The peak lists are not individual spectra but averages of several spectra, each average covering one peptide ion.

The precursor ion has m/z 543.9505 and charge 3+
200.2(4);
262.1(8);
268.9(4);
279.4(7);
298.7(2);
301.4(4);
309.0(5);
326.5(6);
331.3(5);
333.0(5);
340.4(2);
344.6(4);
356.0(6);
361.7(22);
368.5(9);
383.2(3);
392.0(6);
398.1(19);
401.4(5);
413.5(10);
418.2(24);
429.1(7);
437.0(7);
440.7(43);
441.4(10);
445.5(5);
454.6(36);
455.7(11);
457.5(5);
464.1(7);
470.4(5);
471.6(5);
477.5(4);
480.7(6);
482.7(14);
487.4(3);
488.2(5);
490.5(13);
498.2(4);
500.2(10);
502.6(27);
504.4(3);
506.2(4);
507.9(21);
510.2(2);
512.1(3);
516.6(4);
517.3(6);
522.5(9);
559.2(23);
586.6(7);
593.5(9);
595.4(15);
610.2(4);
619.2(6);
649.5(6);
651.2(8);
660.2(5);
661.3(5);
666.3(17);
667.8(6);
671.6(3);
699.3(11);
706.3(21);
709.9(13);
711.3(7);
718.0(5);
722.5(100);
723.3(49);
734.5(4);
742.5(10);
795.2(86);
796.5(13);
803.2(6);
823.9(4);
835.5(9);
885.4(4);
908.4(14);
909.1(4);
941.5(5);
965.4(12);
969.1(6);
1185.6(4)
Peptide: DPIDPQEIYDLLAK
Posterior probability: 99%
Also possible: none found
Mods: none
Intensity explained: 43%
Cleavages seen: 8 of 13
From protein: MIP18 family protein C144.16 (SPAC144.16, Q9UTL0)
Protein positions: 52-65
Residues the ladder does not order: D1-D4, P5-Q6, L12-A13
Peak annotations:
| m/z | ion |
|---|---|
| 331.3 | y3 |
| 559.2 | y5 |
| 722.5 | y6 |
| 361.7 | y6^2 |
| 835.5 | y7 |
| 418.2 | y7^2 |
| 482.7 | y8^2 |
| 595.4 | y10^2 |
| 666.3 | b6 |
| 795.2 | b7 |
| 398.1 | b7^2 |
| 908.4 | b8 |
| 454.6 | b8^2 |
| 593.5 | b10^2 |
| 742.5 | b13^2 |

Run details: The material is from Schizosaccharomyces pombe. Ion dissociation was performed by CID. Fragment m/z values are accurate only to about 0.5.